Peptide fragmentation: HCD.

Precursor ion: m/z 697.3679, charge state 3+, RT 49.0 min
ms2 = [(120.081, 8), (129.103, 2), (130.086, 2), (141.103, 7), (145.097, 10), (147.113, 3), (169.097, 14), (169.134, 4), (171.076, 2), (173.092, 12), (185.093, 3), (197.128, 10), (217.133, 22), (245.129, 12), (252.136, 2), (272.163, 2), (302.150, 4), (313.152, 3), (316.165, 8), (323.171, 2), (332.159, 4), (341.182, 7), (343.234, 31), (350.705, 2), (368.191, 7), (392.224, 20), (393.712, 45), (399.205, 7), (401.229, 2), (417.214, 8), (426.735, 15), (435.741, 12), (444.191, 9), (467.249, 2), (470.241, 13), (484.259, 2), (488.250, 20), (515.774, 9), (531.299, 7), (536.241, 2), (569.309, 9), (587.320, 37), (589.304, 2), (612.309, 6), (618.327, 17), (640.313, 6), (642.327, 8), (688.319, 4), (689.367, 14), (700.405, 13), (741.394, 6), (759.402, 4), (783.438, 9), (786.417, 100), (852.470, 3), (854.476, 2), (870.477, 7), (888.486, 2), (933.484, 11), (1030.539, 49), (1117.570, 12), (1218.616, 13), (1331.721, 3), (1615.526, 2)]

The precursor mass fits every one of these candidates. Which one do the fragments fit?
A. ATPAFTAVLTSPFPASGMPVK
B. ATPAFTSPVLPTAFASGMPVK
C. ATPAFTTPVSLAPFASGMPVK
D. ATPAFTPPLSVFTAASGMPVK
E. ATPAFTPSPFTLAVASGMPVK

Answer: A (ATPAFTAVLTSPFPASGMPVK). Matched fragment ions of the b and y series: 18 for A, 9 for B, 11 for C, 9 for D and 9 for E.

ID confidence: almost certain
Fragment assignments: 120.08 [imm F] | 129.10 [y1-H2O] | 130.09 [y1-NH3] | 141.10 [int(PA-CO)] | 145.10 [a2] | 147.11 [y1] | 169.10 [int(PA)] | 169.13 [int(PV-CO)] | 173.09 [b2] | 185.09 [int(SP)] | 197.13 [int(PV)] | 217.13 [int(PF-CO)] | 245.13 [int(PF)] | 252.14 [b3-H2O] | 272.16 [int(TAV)] | 313.15 [int(PASG)] | 316.17 [int(PAF)] | 323.17 [b4-H2O] | 332.16 [int(SPF)] | 341.18 [b4] | 343.23 [y3] | 393.71 [y8++] | 417.21 [int(TPAF)] | 444.19 [int(PASGM)] | 467.25 [y9++] | 470.24 [b5-H2O] | 488.25 [b5] | 515.77 [y10++] | 531.30 [y5] | 587.32 [int(PAFTAV)] | 589.30 [b6] | 618.33 [y6] | 642.33 [b7-H2O] | 689.37 [y7] | 741.39 [b8-H2O] | 759.40 [b8] | 786.42 [y8] | 854.48 [b9-H2O] | 933.48 [y9] | 1030.54 [y10] | 1117.57 [y11] | 1218.62 [y12]